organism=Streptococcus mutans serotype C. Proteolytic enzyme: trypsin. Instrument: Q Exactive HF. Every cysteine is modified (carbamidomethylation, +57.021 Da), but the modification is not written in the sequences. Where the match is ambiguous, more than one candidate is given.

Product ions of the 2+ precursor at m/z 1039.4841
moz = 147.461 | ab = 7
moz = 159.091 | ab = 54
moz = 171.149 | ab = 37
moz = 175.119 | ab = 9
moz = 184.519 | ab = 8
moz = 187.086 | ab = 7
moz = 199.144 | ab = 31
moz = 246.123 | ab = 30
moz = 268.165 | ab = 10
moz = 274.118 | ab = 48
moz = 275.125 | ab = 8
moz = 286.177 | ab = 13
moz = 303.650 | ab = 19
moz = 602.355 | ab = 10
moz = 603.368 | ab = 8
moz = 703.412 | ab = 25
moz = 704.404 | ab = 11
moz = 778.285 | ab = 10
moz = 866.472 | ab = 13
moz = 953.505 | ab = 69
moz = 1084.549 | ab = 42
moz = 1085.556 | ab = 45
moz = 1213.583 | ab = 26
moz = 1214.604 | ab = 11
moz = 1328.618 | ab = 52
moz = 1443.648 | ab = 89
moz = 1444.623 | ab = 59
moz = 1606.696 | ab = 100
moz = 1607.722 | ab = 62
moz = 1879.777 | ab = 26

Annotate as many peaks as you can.
- 175.12: y1
- 602.36: y5
- 703.41: y6
- 866.47: y7
- 953.51: y8
- 1084.55: y9
- 1213.58: y10
- 1328.62: y11
- 1443.65: y12
- 1606.70: y13
- 199.14: b2
- 286.18: b3
- 268.17: b3-H2O
- 171.15: a2
- 246.12: int(SW-CO)
- 274.12: int(SW)
- 159.09: immonium W
- 1085.56: y9 M+1

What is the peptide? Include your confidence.
VVSWYDN(+0.98)EMSYTSQLVR
Posterior probability: 99%

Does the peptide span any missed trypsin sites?
No.

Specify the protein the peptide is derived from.
Glyceraldehyde-3-phosphate dehydrogenase (gapC, Q8DVV3), residues 311 to 327.